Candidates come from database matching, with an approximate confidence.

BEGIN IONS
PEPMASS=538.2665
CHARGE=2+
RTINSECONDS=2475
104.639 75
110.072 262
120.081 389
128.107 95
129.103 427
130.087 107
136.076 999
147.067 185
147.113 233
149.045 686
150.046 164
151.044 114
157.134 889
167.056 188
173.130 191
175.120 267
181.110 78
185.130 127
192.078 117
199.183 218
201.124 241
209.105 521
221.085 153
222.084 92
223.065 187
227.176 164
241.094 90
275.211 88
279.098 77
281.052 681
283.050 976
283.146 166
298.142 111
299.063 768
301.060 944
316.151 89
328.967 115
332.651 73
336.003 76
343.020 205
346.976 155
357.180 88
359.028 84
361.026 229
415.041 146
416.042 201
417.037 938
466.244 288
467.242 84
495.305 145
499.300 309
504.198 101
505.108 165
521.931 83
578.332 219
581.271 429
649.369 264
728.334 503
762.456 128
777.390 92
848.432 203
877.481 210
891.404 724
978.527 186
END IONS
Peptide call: AIYFDYQR
Match confidence: 98%
Also possible: -
Chemical formula: C51H70N12O14
Bonds covered: 5 of 7
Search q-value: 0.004
Peak identities:
136.076  immonium Y
157.134  a2
891.404  y6
728.334  y5
581.271  y4
120.081  immonium F
466.244  y3
175.120  y1
185.130  b2

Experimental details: The biological source of the sample is Saccharomyces cerevisiae. Sample conditions: material: mitochondria; genotype: wild type; method: Orbitrap Exploris 480, DDA positive mode. Enzyme used for proteolysis: trypsin. Method used for fragmentation: HCD.